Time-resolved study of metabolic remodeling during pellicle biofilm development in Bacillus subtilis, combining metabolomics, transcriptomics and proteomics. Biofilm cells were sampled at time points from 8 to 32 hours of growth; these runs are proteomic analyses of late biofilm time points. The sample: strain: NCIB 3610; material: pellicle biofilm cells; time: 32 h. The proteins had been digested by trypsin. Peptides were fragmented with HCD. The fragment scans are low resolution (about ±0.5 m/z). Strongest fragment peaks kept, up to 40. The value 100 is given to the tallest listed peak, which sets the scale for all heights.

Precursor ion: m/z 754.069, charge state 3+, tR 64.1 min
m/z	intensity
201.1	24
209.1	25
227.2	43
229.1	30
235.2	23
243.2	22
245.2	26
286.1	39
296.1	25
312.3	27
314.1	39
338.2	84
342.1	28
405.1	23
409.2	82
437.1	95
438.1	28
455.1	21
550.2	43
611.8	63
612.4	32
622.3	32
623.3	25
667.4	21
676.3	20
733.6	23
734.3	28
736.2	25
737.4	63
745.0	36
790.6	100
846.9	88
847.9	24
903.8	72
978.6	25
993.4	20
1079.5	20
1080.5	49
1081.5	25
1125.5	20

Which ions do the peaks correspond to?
{"y_5": 622.3, "y_6": 737.4, "y_9": 978.6, "y_10": 1125.5, "y_11 2+": 611.8, "y_12 2+": 676.3, "y_13 2+": 734.3, "y_14 2+": 790.6, "y_15 2+": 846.9, "y_16 2+": 903.8, "b_2": 227.2, "b_4": 455.1, "y_12-H2O 2+": 667.4, "b_2-H2O": 209.1, "b_3-H2O": 338.2, "b_5-H2O": 550.2}

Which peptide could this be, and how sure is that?
EPEVLLLDEPFGALDAFTRK (prob. 99%)

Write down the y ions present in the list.
y5, y6, y9, y10, y11, y12, y13, y14, y15 and y16.